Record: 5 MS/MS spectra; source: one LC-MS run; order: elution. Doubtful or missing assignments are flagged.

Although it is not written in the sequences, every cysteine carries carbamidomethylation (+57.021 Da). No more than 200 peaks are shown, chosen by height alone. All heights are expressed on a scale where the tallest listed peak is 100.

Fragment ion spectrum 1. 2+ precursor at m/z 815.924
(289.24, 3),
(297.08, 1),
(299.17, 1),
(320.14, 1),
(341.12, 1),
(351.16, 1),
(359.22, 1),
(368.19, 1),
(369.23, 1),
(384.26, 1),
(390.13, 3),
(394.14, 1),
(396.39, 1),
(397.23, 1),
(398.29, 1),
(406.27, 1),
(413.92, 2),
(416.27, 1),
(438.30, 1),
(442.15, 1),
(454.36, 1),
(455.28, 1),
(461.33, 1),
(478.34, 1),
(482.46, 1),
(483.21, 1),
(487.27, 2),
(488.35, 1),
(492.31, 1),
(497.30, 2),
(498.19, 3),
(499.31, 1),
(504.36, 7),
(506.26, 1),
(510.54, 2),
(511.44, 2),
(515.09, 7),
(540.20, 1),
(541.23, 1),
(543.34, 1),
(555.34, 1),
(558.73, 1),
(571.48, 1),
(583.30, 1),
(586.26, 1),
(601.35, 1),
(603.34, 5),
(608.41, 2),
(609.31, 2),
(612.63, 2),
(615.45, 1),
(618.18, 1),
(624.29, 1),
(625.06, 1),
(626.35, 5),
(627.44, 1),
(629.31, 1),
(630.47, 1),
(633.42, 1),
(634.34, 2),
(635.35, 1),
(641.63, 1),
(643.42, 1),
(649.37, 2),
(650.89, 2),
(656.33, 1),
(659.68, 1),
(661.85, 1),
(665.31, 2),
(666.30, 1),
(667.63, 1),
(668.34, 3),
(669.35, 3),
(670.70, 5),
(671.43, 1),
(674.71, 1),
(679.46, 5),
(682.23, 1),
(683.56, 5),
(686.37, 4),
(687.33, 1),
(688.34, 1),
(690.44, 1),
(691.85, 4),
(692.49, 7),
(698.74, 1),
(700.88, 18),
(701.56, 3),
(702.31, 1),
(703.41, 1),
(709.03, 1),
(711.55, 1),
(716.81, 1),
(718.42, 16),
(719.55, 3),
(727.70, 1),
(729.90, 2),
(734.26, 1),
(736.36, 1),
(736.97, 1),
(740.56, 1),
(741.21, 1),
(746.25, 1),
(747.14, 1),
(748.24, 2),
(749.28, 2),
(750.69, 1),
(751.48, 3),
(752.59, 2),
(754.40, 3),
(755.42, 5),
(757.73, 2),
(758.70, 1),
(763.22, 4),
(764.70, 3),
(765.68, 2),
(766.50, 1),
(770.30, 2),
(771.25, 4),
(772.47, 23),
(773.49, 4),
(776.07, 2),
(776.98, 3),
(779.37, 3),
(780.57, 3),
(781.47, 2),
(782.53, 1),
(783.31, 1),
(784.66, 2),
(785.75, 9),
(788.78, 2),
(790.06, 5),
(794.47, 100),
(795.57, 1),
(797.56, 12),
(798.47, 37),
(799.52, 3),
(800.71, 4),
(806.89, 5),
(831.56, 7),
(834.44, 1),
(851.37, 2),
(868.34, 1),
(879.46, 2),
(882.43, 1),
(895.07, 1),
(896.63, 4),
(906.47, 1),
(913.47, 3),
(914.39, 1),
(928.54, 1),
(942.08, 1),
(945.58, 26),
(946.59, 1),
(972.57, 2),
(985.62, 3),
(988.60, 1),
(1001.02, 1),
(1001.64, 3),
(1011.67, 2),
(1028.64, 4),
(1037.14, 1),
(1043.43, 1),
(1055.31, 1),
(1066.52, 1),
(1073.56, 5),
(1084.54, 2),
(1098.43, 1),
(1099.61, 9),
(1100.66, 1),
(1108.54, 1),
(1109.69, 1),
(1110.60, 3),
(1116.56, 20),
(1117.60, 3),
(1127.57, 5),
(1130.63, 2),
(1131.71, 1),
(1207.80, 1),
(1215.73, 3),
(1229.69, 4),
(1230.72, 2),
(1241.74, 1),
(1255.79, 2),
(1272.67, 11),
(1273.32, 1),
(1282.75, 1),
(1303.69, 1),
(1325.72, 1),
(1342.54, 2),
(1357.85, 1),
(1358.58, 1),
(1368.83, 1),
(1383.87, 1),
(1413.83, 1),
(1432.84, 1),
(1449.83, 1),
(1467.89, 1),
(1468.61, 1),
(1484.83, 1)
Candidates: {"TEQGVK(carb)NLDVNTAAK": "90%"}
Theoretical neutral mass: 1629.8322 Da
Bond coverage: 11 of 14
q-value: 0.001
Protein: Vegetative catalase (katA, P26901)
Taxon: Bacillus subtilis
Precursor neutral mass: 1629.833 Da
Stretches of unproven order: T1-E2, A13-K15
What each peak is:
y3: 289.24
y4: 390.13
b5-H2O: 497.30
b5-NH3: 498.19
b5-NH3 iso1: 499.31
y5: 504.36
y6: 603.34
b6-H2O: 668.34
b6-NH3: 669.35
b6: 686.37
b6 iso1: 687.33
y13^2+: 700.88
y7: 718.42
y7 iso1: 719.55
a7: 772.47
prec-H2O^2+: 806.89
y8: 831.56
b8: 913.47
b8 iso1: 914.39
y9: 945.58
y9 iso1: 946.59
b9: 1028.64
y10-NH3 or a10: 1099.61
b10-NH3: 1110.60
y10: 1116.56
y10 iso1: 1117.60
b10: 1127.57
y11: 1215.73
y12: 1272.67

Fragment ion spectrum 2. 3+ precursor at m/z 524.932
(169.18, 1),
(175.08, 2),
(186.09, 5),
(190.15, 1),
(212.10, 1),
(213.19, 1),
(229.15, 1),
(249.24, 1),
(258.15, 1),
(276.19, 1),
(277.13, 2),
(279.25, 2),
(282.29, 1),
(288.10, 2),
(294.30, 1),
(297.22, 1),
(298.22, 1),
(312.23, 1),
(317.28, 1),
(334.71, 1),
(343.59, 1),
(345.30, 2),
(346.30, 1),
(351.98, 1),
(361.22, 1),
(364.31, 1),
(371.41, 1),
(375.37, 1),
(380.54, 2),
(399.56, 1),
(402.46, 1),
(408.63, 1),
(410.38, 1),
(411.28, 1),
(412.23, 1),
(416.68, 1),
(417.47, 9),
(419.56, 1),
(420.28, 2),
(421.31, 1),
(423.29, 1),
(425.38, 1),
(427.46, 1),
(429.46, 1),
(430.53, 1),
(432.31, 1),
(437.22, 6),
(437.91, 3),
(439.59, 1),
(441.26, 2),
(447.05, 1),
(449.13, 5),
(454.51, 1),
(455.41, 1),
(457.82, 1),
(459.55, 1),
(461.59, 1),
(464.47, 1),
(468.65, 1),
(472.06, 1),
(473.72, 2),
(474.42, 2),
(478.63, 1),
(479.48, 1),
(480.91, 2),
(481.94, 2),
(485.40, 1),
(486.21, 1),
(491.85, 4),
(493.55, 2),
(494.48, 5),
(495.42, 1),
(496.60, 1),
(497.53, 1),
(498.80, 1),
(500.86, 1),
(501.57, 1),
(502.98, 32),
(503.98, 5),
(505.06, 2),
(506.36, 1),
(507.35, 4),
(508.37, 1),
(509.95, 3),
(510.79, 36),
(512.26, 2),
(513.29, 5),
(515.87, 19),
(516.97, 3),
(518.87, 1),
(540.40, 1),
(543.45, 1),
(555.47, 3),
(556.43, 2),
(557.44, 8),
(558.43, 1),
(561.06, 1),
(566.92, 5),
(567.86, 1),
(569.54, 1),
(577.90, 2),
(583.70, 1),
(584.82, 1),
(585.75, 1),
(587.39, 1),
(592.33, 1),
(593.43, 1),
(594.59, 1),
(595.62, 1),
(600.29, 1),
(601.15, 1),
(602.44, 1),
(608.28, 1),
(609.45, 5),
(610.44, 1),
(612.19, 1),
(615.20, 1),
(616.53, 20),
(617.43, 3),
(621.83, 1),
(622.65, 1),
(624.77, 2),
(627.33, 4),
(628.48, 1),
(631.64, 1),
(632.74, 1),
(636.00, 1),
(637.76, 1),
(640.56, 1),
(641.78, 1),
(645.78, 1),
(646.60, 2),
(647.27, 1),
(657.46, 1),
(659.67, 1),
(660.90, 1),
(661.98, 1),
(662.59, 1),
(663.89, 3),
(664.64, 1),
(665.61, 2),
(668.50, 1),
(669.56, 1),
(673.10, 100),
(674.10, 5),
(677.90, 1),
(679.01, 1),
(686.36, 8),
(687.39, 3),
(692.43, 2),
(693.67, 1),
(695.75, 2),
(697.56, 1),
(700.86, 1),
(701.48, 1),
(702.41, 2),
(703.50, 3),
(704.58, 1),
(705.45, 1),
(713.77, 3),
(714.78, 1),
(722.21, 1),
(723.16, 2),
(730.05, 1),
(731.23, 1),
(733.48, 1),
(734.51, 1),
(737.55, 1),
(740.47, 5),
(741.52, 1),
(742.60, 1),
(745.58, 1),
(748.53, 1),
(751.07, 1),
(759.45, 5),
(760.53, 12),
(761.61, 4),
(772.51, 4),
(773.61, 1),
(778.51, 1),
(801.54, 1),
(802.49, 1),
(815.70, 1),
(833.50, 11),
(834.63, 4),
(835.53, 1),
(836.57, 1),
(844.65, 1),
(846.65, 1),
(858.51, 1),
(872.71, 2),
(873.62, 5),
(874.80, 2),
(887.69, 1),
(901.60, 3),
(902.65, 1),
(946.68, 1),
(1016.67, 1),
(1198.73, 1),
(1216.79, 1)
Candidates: {"(carb)-GKPDVSIFEHCLK": "75%", "GK(carb)PDVSIFEHCLK": "10%"}
Same sequence; the site is what is uncertain.
Protein: Phosphoserine phosphatase (serB, P94512)
Taxon: Bacillus subtilis
Precursor neutral mass: 1571.774 Da
What each peak is for the first candidate:
y4^2+: 279.25
y6^2+: 417.47
y3: 420.28
y3 iso1: 421.31
b4: 441.26
y7^2+: 473.72
y4: 557.44
y4 iso1: 558.43
y9^2+: 566.92
b6: 627.33
b6 iso1: 628.48
y11^2+: 673.10
y5: 686.36
y5 iso1: 687.39
b7: 740.47
b7 iso1: 741.52
y6: 833.50
y6 iso1: 834.63

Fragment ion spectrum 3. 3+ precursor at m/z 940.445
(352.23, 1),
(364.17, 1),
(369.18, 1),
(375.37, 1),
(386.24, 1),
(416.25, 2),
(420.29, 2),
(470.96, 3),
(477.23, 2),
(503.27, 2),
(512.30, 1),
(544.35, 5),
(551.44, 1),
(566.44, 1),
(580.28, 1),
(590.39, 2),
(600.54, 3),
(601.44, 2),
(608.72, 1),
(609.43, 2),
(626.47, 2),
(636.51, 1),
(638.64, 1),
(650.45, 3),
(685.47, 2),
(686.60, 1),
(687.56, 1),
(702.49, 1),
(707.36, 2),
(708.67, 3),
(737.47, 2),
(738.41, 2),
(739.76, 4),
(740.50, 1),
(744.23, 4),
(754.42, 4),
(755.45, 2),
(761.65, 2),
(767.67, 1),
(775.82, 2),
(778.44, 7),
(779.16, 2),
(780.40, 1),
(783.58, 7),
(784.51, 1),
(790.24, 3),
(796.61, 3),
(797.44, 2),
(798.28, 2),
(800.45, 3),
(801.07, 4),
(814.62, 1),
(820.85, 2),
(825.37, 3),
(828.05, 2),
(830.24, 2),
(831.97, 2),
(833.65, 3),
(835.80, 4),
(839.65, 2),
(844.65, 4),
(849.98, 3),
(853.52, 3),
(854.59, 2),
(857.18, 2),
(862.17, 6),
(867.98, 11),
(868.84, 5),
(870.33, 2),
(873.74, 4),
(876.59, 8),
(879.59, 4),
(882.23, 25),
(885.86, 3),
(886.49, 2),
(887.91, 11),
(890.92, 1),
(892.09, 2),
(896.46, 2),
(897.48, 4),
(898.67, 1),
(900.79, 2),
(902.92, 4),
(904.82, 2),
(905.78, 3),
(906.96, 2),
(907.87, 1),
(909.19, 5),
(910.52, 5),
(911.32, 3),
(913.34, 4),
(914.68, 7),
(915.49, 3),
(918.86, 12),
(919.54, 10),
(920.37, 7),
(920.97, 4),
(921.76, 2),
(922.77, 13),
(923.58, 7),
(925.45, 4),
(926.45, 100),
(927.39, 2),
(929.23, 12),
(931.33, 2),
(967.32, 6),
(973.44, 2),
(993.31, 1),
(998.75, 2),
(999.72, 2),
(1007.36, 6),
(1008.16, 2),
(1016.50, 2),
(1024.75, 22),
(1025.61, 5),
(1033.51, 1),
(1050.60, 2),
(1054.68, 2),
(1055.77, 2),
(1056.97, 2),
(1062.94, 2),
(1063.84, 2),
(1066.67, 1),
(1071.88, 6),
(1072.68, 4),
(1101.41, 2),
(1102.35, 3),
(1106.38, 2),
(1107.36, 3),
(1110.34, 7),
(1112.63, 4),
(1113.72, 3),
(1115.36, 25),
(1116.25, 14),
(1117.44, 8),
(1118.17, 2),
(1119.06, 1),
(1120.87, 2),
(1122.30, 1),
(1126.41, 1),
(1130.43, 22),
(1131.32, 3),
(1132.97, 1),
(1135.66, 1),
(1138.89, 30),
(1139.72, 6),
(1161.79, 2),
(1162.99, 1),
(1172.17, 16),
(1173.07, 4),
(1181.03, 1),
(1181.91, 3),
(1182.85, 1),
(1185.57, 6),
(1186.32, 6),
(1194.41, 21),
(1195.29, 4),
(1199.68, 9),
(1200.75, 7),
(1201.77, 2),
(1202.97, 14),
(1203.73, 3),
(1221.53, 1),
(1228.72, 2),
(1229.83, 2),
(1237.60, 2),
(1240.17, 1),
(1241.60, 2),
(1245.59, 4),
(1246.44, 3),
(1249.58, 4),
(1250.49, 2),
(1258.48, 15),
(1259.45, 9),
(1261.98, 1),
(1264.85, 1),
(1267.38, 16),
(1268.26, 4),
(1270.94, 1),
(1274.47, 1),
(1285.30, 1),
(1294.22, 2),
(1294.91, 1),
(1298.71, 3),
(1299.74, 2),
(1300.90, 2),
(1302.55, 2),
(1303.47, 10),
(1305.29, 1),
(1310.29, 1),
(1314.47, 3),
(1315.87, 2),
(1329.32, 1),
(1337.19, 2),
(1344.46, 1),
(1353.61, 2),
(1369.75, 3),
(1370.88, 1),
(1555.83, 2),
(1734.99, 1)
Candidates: {"SAQEQGK(carb)DYTIWAVSGDSVQNHIDK": "75%", "(carb)-SAQEQGKDYTIWAVSGDSVQNHIDK": "15%"}
Same sequence; the site is what is uncertain.
Protein: Lichenan-specific phosphotransferase enzyme IIB component (licB, P46318)
Taxon: Bacillus subtilis
Precursor neutral mass: 2818.313 Da
What each peak is for the first candidate:
b4: 416.25
b5: 544.35
y13^2+: 685.47
y14^2+: 778.44
y7: 853.52
y7 iso1: 854.59
y23^3+: 887.91
y18^2+ or b19-H2O^2+: 1024.75
y10: 1112.63
y10 iso1: 1113.72
y20^2+: 1138.89
y11: 1199.68
y11 iso1: 1200.75
y21^2+: 1202.97
y22-H2O^2+ or y22-NH3^2+: 1258.48
y22^2+: 1267.38
y12: 1298.71
y12 iso1: 1299.74
y13: 1369.75
y13 iso1: 1370.88
y14: 1555.83

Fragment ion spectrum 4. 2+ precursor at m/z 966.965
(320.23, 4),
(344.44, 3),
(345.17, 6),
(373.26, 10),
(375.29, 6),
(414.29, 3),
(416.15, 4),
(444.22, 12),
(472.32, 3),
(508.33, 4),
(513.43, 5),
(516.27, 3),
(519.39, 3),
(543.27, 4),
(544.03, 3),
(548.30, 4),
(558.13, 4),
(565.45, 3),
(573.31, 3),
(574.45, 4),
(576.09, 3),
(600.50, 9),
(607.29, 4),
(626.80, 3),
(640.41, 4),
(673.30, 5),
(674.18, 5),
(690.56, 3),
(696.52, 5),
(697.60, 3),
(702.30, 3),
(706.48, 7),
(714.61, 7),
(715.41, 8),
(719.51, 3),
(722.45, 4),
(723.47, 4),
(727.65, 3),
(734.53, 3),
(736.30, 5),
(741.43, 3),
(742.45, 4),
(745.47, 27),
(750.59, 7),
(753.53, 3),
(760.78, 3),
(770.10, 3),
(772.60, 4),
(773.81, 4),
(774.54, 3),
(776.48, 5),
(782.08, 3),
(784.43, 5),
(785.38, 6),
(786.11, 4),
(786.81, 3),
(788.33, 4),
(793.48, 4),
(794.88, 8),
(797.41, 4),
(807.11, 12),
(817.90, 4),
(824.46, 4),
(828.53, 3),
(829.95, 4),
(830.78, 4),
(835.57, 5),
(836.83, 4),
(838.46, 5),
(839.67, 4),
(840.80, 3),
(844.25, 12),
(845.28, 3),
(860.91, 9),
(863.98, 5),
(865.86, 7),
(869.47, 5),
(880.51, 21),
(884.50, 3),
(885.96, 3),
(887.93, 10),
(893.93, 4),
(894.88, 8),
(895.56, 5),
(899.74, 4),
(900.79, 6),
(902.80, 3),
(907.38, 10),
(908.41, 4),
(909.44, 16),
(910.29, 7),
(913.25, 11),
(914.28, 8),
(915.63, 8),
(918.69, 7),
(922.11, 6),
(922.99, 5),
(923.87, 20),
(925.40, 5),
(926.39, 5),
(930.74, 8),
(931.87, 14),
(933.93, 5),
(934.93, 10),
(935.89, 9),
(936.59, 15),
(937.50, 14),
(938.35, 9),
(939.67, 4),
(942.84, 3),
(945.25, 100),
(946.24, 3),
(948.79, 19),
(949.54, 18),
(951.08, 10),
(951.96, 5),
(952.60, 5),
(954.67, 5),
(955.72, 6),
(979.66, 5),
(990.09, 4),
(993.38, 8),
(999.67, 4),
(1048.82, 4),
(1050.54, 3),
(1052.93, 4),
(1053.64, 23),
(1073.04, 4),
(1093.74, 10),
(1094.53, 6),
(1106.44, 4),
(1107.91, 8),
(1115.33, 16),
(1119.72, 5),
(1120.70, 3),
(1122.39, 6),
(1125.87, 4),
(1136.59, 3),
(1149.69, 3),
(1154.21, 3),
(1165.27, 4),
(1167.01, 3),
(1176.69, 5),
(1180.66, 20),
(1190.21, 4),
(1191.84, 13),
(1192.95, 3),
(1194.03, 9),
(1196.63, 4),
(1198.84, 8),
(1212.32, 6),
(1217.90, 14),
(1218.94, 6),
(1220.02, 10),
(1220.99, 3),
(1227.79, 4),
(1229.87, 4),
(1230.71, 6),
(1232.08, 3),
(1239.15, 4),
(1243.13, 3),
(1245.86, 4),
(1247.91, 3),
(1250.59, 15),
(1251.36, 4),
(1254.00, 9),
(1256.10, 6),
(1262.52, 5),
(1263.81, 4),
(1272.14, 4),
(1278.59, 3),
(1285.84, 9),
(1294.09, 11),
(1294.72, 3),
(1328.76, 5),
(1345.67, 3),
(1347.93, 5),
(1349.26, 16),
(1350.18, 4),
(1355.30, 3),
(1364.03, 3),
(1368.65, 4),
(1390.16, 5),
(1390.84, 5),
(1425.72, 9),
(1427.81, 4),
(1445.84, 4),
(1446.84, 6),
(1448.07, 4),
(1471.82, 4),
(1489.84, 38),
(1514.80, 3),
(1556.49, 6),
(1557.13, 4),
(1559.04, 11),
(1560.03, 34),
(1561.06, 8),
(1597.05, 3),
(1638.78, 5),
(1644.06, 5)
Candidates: {"(carb)-DADVPVISNVSADVMTEK": "85%"}
Theoretical neutral mass: 1931.9146 Da
Bond coverage: 10 of 17
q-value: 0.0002
Protein: Malonyl CoA-acyl carrier protein transacylase (fabD, P71019)
Taxon: Bacillus subtilis
Precursor neutral mass: 1931.915 Da
Stretches of unproven order: D1-D3, P5-V6, D13-V14, M15-K18
What each peak is:
b3: 345.17
b4: 444.22
y4: 508.33
b6: 640.41
y6: 722.45
y14^2+: 745.47
b7: 753.53
y7-NH3: 776.48
y7: 793.48
y8: 880.51
b9-H2O: 936.59
y9: 979.66
b10: 1053.64
y10: 1093.74
y11: 1180.66
b14: 1425.72
y14-H2O: 1471.82
y14: 1489.84

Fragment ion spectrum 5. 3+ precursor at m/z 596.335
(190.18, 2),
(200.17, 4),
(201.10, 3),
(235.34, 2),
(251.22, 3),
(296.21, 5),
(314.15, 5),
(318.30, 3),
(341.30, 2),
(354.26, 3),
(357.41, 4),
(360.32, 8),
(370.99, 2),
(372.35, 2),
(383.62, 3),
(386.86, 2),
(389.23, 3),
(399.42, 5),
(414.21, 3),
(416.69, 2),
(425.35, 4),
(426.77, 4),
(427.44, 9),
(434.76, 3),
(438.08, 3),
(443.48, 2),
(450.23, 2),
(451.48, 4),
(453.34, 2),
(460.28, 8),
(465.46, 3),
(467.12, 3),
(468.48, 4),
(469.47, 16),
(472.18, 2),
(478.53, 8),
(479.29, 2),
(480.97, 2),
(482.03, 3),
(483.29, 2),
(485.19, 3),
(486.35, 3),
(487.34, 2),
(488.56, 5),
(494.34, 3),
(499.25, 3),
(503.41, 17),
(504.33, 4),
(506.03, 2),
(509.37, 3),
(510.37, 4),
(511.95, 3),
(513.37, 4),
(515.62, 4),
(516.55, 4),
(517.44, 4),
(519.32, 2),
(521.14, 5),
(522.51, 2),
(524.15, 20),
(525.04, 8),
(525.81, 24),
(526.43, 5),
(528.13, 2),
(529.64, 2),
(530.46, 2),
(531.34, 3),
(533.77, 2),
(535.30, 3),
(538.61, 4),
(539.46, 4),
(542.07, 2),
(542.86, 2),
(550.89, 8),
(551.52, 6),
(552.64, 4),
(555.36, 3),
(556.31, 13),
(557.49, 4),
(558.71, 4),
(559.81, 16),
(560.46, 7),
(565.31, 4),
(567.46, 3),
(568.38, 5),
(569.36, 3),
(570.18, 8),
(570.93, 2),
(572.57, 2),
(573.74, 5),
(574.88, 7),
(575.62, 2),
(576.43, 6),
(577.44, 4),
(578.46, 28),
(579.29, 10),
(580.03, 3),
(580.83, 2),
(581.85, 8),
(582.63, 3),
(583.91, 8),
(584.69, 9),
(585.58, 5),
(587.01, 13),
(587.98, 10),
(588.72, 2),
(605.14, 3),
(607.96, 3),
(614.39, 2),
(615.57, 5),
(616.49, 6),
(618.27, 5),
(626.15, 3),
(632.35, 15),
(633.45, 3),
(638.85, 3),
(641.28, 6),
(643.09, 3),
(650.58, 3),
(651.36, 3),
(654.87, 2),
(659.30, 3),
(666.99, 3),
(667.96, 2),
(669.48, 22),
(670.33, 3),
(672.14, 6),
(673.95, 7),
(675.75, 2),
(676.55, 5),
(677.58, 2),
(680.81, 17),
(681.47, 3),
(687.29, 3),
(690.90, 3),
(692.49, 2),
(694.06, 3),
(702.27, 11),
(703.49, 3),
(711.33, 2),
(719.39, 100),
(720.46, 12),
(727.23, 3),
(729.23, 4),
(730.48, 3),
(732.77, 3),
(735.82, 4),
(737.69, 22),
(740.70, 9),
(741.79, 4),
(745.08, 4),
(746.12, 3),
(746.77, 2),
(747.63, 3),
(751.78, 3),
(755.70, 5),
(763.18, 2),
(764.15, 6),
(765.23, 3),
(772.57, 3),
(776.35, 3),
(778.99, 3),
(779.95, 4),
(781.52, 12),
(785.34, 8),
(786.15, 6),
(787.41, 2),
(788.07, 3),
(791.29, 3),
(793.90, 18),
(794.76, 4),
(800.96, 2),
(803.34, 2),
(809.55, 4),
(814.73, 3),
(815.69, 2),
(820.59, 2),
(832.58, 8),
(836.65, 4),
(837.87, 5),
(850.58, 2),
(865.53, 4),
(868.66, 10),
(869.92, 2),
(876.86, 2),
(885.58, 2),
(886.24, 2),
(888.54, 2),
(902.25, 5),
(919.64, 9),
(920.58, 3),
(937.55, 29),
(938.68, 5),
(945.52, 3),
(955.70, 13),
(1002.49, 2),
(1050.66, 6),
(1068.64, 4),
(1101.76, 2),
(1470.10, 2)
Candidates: {"LSLIELAQSISENAK(carb)K": "85%"}
Theoretical neutral mass: 1785.9836 Da
Bond coverage: 12 of 15
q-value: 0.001
Protein: Dihydrolipoyllysine-residue acetyltransferase component of acetoin cleaving system (acoC, O31550)
Taxon: Bacillus subtilis
Precursor neutral mass: 1785.983 Da
Stretches of unproven order: L1-S2, N13-A14, K15-K16
What each peak is:
y2: 318.30
y6^2+: 360.32
b4: 427.44
y8^2+: 460.28
b9-H2O^2+: 469.47
y4: 503.41
y4 iso1: 504.33
b5: 556.31
b5 iso1: 557.49
y10^2+: 559.81
b11^2+: 578.46
y5: 632.35
y5 iso1: 633.45
b6: 669.48
b6 iso1: 670.33
y12^2+: 680.81
y6: 719.39
y6 iso1: 720.46
y13^2+: 737.69
b7: 740.70
b7 iso1: 741.79
y14^2+: 793.90
y7: 832.58
b8: 868.66
y8: 919.64
y8 iso1: 920.58
b9-H2O: 937.55
b9-H2O iso1: 938.68
b9: 955.70
b10: 1068.64

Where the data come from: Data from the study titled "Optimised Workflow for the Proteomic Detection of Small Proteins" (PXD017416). The sample originates from Bacillus subtilis subsp. subtilis str. 168. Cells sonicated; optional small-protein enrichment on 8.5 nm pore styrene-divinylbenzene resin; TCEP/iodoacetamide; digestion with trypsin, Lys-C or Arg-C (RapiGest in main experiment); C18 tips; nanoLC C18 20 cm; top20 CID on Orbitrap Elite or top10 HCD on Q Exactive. Conditions of this sample: strain: 168 trp+; material: cells; extract: Lys-C digest; method: LTQ Orbitrap Elite, CID. Digestion enzyme: trypsin. Fragmentation was carried out by CID. Fragments were measured at unit resolution, so match them within 0.5 m/z.